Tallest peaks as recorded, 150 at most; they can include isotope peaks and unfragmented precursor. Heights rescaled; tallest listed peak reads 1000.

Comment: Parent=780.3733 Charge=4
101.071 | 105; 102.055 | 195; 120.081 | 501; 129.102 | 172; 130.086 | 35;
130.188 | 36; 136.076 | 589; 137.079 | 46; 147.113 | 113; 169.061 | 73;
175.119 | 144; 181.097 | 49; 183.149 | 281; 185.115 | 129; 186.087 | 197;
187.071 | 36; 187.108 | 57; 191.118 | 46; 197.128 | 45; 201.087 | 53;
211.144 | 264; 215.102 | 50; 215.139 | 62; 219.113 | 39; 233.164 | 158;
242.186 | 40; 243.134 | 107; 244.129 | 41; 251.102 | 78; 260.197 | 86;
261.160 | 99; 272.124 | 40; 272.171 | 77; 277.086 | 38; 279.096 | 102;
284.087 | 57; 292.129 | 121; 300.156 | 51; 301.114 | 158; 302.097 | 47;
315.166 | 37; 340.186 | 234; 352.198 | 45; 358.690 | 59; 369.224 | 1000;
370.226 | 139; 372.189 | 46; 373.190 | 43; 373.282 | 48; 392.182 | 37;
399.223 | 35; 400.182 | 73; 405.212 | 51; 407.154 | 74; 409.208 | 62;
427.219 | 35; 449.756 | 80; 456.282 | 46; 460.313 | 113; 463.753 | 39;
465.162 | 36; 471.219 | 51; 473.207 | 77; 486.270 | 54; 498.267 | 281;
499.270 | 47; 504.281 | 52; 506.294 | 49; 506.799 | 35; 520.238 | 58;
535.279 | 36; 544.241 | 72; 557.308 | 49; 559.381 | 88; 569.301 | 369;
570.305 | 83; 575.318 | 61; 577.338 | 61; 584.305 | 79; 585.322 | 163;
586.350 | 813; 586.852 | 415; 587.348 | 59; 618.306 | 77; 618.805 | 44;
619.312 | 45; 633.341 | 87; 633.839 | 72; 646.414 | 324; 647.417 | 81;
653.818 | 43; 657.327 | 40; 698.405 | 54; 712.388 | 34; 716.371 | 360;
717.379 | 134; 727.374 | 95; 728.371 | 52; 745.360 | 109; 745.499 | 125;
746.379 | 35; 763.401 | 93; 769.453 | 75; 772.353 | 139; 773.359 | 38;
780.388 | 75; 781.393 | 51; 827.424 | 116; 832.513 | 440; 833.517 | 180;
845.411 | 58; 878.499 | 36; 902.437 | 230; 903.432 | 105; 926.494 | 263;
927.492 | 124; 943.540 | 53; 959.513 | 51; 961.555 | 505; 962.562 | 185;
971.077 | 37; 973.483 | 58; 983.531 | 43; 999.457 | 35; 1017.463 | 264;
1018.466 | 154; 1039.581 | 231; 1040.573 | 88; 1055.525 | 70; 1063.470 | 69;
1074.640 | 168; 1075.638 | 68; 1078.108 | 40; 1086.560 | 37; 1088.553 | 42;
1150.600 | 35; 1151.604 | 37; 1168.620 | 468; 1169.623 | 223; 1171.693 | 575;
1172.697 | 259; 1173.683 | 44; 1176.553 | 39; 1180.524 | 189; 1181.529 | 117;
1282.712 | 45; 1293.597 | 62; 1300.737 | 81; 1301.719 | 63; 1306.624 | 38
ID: LFGSVASTPVEM(ox)ALDYQLYDGEFAEPPR, probability 99%
PTMs: oxidation on M12; Theoretical neutral mass: 3117.4641 Da; Precursor error: -0.0 ppm; Intensity explained: 39%; Observed mass: 3117.464 Da; Stretches of unproven order: L1-F2, G3-S4, S7-T8, P9-V10, M12-A13, L14-Q17
Explained peaks: 175.119 (y1+ +R), 272.171 (y2+ +P), 369.224 (y3+ +P), 185.115 (y3++), 498.267 (y4+ +E), 569.301 (y5+ +A), 716.371 (y6+ +F), 358.690 (y6++), 845.411 (y7+ +E), 902.437 (y8+ +G), 1017.463 (y9+ +D), 1180.524 (y10+ +Y), 1293.597 (y11+ +L), 261.160 (b2+ +LF), 405.212 (b4+ +GS), 504.281 (b5+ +V), 575.318 (b6+ +A), 763.401 (b8+ +ST), 959.513 (b10+ +PV), 1088.553 (b11+ +E), 1306.624 (b13+ +M(ox)A), 352.198 (y3-NH3+), 999.457 (y9-H2O+), 486.270 (b5-H2O+), 557.308 (b6-H2O+), 233.164 (a2+), 244.129 (GSV internal), 284.087 (DGE-H2O internal), 292.129 (FGS internal), 300.156 (ALD internal), 302.097 (DGE internal), 315.166 (GSVA internal), 392.182 (LDY internal), 407.154 (DYQ internal), 427.219 (TPVE internal), 465.162 (YDGE internal), 473.207 (PVEM(ox) internal), 520.238 (LDYQ internal), 544.241 (PVEM(ox)A internal), 657.327 (PVEM(ox)AL internal), 101.071 (Q immonium), 102.055 (E immonium), 120.081 (F immonium), 136.076 (Y immonium), 137.079 (Y immonium iso1), 370.226 (y3+ iso1), 499.270 (y4+ iso1), 570.305 (y5+ iso1), 717.379 (y6+ iso1), 903.432 (y8+ iso1), 1018.466 (y9+ iso1), 1181.529 (y10+ iso1)
Likely co-fragmented peptide: GQDVALKDVIEPLESVSVSIIK (3+, m/z 780.44): 147.113 (y1+), 186.087 (b2+), 260.197 (y2+), 301.114 (b3+), 373.282 (y3+), 400.182 (b4+), 460.313 (y4+), 471.219 (b5+), 559.381 (y5+), 584.305 (b6+), 646.414 (y6+), 827.424 (b8+), 832.513 (y8+), 926.494 (b9+), 961.555 (y9+), 1039.581 (b10+), 1074.640 (y10+), 1168.620 (b11+), 1171.693 (y11+), 1300.737 (y12+)

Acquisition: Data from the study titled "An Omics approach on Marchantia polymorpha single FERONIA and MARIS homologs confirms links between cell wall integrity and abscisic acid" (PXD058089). Sample organism: Marchantia polymorpha. Recorded for this sample: run type: fraction series; material: thallus with rhizoids; pooled conditions: Tak-1, Tak-2, Mpfer-1, Mpmri-1; extract: strong cation exchange fractionation; fraction: SCX fraction 8. Proteins were proteolysed with trypsin. The instrument in this experiment was Q Exactive Plus; ions were fragmented by HCD.